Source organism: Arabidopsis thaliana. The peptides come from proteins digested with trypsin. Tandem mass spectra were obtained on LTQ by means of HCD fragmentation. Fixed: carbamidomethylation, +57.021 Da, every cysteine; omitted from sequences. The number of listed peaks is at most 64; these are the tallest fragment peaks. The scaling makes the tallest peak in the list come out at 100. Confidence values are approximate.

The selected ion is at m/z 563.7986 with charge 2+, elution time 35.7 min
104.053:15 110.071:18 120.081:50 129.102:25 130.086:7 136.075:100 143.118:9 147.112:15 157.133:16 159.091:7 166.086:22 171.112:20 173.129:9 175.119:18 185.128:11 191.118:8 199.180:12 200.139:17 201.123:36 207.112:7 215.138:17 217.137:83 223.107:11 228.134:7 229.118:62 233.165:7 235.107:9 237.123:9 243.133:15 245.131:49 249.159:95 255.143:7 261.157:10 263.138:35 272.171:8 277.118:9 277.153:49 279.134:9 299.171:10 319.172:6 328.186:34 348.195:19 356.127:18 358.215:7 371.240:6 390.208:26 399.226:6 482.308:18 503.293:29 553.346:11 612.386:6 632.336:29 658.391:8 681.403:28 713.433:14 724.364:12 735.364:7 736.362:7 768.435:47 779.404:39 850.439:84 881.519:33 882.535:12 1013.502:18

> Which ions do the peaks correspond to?
120.081 imm. F | 136.075 imm. Y | 175.119 y1 | 249.159 a2 | 277.153 b2 | 319.172 y3 | 348.195 b3 | 390.208 y4 | 503.293 y5 | 632.336 y6 | 779.404 y7 | 850.439 y8 | 1013.502 y9

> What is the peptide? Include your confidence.
IYAFEIASGR
ID confidence: firm, 99%

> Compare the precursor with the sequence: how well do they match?
The mass error is +0.7 ppm, as the calculated m/z is 563.7982.

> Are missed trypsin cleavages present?
There are none.